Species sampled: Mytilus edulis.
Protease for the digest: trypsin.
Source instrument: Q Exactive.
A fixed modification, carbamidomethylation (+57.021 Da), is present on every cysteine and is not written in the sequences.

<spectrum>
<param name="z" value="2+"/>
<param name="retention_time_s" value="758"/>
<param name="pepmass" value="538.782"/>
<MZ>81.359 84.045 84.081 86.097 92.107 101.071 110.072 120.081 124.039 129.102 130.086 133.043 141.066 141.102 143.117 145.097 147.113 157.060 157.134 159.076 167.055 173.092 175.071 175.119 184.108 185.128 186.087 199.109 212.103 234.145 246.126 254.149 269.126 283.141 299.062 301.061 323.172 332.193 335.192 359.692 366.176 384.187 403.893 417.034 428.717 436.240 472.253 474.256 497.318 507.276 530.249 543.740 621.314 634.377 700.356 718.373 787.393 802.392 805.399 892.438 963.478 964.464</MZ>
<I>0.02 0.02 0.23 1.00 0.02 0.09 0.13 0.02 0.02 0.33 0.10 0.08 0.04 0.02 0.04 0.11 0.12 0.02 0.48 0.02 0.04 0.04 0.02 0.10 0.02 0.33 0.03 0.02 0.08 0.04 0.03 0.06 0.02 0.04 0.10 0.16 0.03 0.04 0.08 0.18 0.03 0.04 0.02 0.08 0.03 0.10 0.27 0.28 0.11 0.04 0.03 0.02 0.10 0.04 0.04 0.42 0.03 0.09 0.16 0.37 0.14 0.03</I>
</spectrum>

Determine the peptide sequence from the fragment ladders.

A neutral mass of 1075.549 Da follows from the precursor at m/z 538.782 with charge 2+.

y series, C-terminal end first, starting from the mass of water plus a proton (19.018):
y1 147.113: +128.095 = K
y2 234.145: +87.032 = S
y3 335.192: +101.047 = T
y4 436.240: +101.048 = T
y5 507.276: +71.036 = A
y6 621.314: +114.038 = N
y7 718.373: +97.059 = P
y8 805.399: +87.026 = S
y9 892.438: +87.039 = S
y10 963.478: +71.040 = A
Last y ion to MH+: 113.08 = L/I

The matched sequence, LASSPNATTSK, has a theoretical mass of 1075.551 Da. Telling L from I takes more than these masses.

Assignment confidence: 99%
Peak labels: {"imm. K-NH3": 84.08, "imm. L/I": 86.10, "y_1-H2O": 129.10, "y_1-NH3": 130.09, "int AS-H2O": 141.07, "int AT-CO": 145.10, "y_1": 147.11, "int SS-H2O": 157.06, "a_2": 157.13, "int AS": 159.08, "int AT": 173.09, "int SS": 175.07, "int PN-CO": 184.11, "b_2": 185.13, "int NA": 186.09, "int PN": 212.10, "y_2": 234.15, "b_3-H2O": 254.15, "int PNA": 283.14, "y_3": 335.19, "y_7 2+": 359.69, "int PNAT": 384.19, "y_4": 436.24, "y_5": 507.28, "y_6": 621.31, "y_7-H2O": 700.36, "y_7": 718.37, "y_8-H2O": 787.39, "y_8": 805.40, "y_9": 892.44, "y_10": 963.48}